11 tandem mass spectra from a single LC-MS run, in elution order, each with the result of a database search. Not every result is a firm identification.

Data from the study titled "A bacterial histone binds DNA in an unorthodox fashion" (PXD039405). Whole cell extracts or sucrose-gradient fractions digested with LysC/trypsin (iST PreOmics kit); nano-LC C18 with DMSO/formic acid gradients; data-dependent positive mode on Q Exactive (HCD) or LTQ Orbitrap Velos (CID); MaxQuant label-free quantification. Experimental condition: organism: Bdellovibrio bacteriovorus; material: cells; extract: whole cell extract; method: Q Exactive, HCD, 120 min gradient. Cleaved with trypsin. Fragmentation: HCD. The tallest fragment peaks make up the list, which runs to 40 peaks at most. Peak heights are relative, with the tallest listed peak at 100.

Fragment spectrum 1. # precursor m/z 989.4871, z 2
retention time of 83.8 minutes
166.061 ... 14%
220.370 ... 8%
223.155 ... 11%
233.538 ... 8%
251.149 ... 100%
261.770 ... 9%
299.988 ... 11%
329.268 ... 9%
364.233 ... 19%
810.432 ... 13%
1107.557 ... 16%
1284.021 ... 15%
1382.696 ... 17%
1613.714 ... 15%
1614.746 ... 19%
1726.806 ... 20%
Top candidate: LHITEDEAQEYSTQLAK isolated at M+2 (confidence 55%); alternatively anything else (confidence 45%)
Assigned peaks: {"y7": 810.432, "b2": 251.149, "b3": 364.233, "a2": 223.155}

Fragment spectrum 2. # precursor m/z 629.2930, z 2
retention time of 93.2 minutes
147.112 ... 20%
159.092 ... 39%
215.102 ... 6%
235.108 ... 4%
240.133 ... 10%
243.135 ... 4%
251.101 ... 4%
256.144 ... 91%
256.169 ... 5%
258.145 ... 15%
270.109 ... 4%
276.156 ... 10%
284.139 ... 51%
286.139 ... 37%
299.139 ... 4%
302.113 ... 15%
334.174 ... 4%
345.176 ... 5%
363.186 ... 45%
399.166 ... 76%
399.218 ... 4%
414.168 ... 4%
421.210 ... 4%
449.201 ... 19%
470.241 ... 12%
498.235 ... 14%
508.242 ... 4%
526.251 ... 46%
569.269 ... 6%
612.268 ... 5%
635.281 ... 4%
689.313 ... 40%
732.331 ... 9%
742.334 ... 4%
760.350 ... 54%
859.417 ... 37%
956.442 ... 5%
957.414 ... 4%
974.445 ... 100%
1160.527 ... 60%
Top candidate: PWDVAYYSEK (confidence 99%)
Explained intensity: 95%
Assigned peaks: {"y1": 147.112, "y2": 276.156, "y3": 363.186, "y4": 526.251, "y5": 689.313, "y6": 760.350, "y7": 859.417, "y8": 974.445, "y9": 1160.527, "b2": 284.139, "b3": 399.166, "b4": 498.235, "b5": 569.269, "b6": 732.331, "y2-H2O": 258.145, "y3-H2O": 345.176, "y4-H2O": 508.242, "y6-H2O": 742.334, "y7-H2O++": 421.210, "y8-H2O": 956.442, "y8-NH3": 957.414, "a2": 256.144, "a4": 470.241, "internal-DV": 215.102, "internal-AY": 235.108, "internal-YS": 251.101, "internal-DVA": 286.139, "internal-WD": 302.113, "internal-VAY": 334.174, "internal-YYS": 414.168, "internal-DVAY": 449.201, "immonium W": 159.092}

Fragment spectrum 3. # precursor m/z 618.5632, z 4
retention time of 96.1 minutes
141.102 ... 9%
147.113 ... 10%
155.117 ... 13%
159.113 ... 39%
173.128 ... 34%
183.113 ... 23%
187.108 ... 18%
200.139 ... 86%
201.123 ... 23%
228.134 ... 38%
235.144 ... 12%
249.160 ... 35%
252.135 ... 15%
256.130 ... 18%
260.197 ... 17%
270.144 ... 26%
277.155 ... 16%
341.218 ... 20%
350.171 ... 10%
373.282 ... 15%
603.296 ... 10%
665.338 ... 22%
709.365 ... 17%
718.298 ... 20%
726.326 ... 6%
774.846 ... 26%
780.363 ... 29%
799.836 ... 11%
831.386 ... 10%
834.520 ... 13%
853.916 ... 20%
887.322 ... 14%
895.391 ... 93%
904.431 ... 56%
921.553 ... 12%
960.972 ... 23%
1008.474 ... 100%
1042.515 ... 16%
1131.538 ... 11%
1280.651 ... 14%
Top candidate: LSSVYLTGTMHDEDSPNHLILK isolated at M+1 (confidence 99%)
Explained intensity: 34%
Assigned peaks: {"y1": 147.113, "y2": 260.197, "y3": 373.282, "y7": 834.520, "y8": 921.553, "y11": 1280.651, "y12++": 709.365, "y15++": 853.916, "y16++": 904.431, "y16+++": 603.296, "y17++": 960.972, "y18++": 1042.515, "b2": 201.123, "b2-H2O": 183.113, "b3-H2O": 270.144, "a2": 173.128, "internal-SVY": 350.171}

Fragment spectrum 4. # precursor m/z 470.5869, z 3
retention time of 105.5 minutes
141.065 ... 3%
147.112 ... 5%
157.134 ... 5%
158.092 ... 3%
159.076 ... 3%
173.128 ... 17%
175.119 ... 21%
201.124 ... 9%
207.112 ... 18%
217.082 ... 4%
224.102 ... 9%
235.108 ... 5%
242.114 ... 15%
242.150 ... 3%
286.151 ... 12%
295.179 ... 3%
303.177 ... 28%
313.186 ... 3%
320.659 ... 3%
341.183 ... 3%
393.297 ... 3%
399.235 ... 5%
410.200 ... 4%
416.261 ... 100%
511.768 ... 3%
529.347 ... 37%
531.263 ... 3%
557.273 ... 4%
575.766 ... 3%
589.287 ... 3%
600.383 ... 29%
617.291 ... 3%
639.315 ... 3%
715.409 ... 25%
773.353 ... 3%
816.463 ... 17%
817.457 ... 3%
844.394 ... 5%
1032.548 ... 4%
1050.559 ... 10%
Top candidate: GTTVSFTDAIIQR isolated at M+1 (confidence 99%)
Explained intensity: 84%
Assigned peaks: {"y1": 175.119, "y2": 303.177, "y3": 416.261, "y4": 529.347, "y5": 600.383, "y6": 715.409, "y7": 816.463, "y9": 1050.559, "b2": 159.076, "y1-NH3": 158.092, "y2-NH3": 286.151, "y3-NH3": 399.235, "y9-H2O": 1032.548, "b2-H2O": 141.065, "b3-H2O": 242.114, "b4-H2O": 341.183, "internal-TV-CO": 173.128, "internal-TV": 201.124, "internal-SF-CO": 207.112, "internal-TD": 217.082, "internal-SF": 235.108, "internal-IQ": 242.150}

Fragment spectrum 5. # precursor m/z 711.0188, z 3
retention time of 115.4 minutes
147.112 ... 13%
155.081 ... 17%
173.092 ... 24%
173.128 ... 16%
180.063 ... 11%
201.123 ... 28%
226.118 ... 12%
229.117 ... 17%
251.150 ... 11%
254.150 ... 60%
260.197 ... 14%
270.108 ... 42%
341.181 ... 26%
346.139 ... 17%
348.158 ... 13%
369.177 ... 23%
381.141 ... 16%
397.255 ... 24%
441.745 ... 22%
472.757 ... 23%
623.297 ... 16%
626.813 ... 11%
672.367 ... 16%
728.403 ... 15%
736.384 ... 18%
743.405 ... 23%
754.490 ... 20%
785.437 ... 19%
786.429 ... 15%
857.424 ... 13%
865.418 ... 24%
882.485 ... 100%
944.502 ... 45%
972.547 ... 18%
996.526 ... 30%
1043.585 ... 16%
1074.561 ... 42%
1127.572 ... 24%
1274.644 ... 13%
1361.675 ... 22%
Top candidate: ATVEPGDVSFMNPGTMVHLK isolated at M+1 (confidence 99%)
Explained intensity: 62%
Assigned peaks: {"y1": 147.112, "y2": 260.197, "y3": 397.255, "y6": 728.403, "y7": 785.437, "y8": 882.485, "y8++": 441.745, "y9": 996.526, "y10": 1127.572, "y11": 1274.644, "y12": 1361.675, "y16++": 865.418, "b2": 173.092, "b2-H2O": 155.081, "b3-H2O": 254.150, "internal-TV-CO": 173.128, "internal-TV": 201.123, "internal-VE": 229.117, "internal-HL": 251.150, "internal-PGD": 270.108, "internal-PGDV": 369.177, "internal-PGTMVH": 623.297}

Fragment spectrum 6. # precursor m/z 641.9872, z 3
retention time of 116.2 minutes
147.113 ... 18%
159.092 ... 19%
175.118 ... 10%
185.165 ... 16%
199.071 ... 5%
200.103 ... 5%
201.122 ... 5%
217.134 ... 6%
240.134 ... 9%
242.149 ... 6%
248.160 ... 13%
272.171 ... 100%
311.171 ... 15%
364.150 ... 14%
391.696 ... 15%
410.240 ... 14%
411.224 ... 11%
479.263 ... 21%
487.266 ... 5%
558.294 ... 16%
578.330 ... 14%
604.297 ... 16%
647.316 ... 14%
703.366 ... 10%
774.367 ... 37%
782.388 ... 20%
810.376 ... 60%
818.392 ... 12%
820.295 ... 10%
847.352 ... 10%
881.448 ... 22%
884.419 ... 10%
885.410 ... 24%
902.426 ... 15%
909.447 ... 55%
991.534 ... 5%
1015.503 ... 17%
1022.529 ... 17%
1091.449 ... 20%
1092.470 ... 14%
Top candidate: AAPAPAAAVIPFDTDEDPR (confidence 90%)
Explained intensity: 26%
Assigned peaks: {"y1": 175.118, "y2": 272.171, "b3": 240.134, "b4": 311.171, "b6": 479.263, "internal-AAV": 242.149, "internal-FDT": 364.150, "internal-PAAAV": 410.240}
Probable second peptide in the scan: VDREFYVLQSEFYTK (3+), giving y1 147.113, y2 248.160, y3 411.224, y4 558.294, b5 647.316, y6 774.367, b6 810.376, y7 902.426, b7 909.447, y8 1015.503, b8 1022.529

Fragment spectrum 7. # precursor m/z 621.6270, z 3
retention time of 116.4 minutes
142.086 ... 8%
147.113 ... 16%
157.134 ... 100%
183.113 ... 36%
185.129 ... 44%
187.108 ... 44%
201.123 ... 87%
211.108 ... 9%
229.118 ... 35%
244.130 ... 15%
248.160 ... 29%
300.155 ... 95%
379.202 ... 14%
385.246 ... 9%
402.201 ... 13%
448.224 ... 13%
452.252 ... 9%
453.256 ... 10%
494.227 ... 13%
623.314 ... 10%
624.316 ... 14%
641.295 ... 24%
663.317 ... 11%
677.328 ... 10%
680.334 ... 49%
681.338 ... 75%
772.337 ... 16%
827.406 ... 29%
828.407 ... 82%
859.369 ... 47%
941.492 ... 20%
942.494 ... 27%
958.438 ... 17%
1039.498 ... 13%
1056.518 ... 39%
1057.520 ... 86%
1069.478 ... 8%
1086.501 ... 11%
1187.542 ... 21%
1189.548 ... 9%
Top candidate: EVFGGK[Carboxymethyl]TQVSMFDMTK (confidence 70%); alternatively anything else (confidence 30%)
Assigned peaks: {"y1": 147.113, "y2": 248.160, "y3": 379.202, "y4": 494.227, "y5": 641.295, "y6": 772.337, "y7": 859.369, "y8": 958.438, "y9": 1086.501, "y10": 1187.542, "b2": 229.118, "y9-NH3": 1069.478, "b2-H2O": 211.108, "a2": 201.123, "internal-GGK[Carboxymethyl]T": 402.201}

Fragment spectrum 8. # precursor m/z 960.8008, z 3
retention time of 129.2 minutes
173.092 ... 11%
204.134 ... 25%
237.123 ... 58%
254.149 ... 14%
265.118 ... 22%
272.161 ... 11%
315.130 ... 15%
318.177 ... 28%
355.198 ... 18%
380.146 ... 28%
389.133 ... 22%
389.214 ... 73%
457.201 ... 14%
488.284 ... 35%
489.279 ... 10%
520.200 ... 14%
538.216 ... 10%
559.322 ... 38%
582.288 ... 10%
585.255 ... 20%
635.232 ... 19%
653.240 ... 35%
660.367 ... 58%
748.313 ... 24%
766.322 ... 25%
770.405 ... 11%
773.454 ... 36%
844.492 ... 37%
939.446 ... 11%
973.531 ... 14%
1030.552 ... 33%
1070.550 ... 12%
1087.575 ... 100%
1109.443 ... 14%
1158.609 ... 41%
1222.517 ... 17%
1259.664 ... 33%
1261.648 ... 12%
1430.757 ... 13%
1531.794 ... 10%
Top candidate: TYDSADLN[Deamidated]GGNLQTGLTAGGEALTAVANGK (confidence 70%); alternatively TYDSADLNGGN[Deamidated]LQTGLTAGGEALTAVANGK (confidence 20%)
Localization is not certain.
Assigned peaks (top candidate): {"y2": 204.134, "y3": 318.177, "y4": 389.214, "y5": 488.284, "y6": 559.322, "y7": 660.367, "y8": 773.454, "y9": 844.492, "y10": 973.531, "y11": 1030.552, "y12": 1087.575, "y13": 1158.609, "y14": 1259.664, "b2": 265.118, "b3": 380.146, "b5": 538.216, "b6": 653.240, "b7": 766.322, "b11": 1109.443, "b12": 1222.517, "y12-NH3": 1070.550, "b5-H2O": 520.200, "b6-H2O": 635.232, "b7-H2O": 748.313, "a2": 237.123, "internal-TA": 173.092, "internal-TGL-H2O": 254.149, "internal-TGL": 272.161, "internal-AGGE": 315.130, "internal-DSAD": 389.133}

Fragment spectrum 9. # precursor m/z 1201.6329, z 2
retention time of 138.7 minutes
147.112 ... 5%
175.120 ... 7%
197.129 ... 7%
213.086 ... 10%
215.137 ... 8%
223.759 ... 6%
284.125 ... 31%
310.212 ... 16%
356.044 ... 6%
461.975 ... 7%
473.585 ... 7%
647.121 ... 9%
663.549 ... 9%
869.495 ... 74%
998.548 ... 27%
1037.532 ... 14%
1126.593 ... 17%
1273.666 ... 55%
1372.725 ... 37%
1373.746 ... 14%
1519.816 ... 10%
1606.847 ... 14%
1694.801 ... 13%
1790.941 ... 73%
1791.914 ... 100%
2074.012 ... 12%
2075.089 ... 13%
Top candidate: LTLPDAPSSFVFQEPNLLAWR isolated at M+1 (confidence 99%)
Explained intensity: 69%
Assigned peaks: {"y1": 175.120, "y7": 869.495, "y8": 998.548, "y9": 1126.593, "y10": 1273.666, "y11": 1372.725, "y12": 1519.816, "y13": 1606.847, "y15": 1790.941, "y18": 2074.012, "y18++": 1037.532, "b2": 215.137, "b2-H2O": 197.129, "b3-H2O": 310.212, "internal-PD": 213.086, "internal-PDA": 284.125}

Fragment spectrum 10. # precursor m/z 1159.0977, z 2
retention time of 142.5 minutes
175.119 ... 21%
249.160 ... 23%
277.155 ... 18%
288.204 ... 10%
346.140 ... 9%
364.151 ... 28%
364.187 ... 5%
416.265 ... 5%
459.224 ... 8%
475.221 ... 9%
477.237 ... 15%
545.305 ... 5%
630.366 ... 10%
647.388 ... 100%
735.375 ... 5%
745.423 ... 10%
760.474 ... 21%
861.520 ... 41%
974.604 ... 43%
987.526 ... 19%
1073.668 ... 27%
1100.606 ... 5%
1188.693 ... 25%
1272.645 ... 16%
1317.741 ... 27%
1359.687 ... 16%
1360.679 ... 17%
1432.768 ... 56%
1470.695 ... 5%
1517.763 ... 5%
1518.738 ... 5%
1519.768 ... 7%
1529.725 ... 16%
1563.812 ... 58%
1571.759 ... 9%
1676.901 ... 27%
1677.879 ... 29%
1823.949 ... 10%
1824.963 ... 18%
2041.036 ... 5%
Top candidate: YLSEFLMDEDVITLPYVLR isolated at M+1 (confidence 99%)
Explained intensity: 77%
Assigned peaks: {"y1": 175.119, "y2": 288.204, "y5": 647.388, "y6": 760.474, "y7": 861.520, "y8": 974.604, "y9": 1073.668, "y10": 1188.693, "y11": 1317.741, "y12": 1432.768, "y13": 1563.812, "y14": 1676.901, "y15": 1823.949, "b2": 277.155, "b3": 364.187, "y5-NH3": 630.366, "b4-H2O": 475.221, "b6-H2O": 735.375, "a2": 249.160, "internal-SEF-H2O": 346.140, "internal-SEF": 364.151, "internal-LSEF": 477.237, "y15 M+1": 1824.963}

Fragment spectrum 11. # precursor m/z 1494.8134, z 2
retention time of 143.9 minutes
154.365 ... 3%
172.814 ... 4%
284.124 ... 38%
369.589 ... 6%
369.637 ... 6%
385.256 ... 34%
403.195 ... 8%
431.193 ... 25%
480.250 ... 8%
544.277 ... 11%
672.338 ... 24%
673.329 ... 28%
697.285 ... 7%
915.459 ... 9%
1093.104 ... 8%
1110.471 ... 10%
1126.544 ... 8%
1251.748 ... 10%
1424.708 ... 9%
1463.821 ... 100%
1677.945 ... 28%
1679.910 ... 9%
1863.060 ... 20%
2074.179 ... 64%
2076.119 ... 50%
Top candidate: ELPADFIQPDAITIPDEIIGNVAAVPIR isolated at M+1 (confidence 90%)
Explained intensity: 72%
Assigned peaks: {"y3": 385.256, "y12": 1251.748, "y14": 1463.821, "y16": 1677.945, "y20": 2074.179, "b6": 673.329, "b10": 1126.544, "y21-NH3++": 1093.104, "internal-PAD": 284.124, "internal-PADF": 431.193, "internal-PADFI": 544.277, "internal-PADFIQ": 672.338}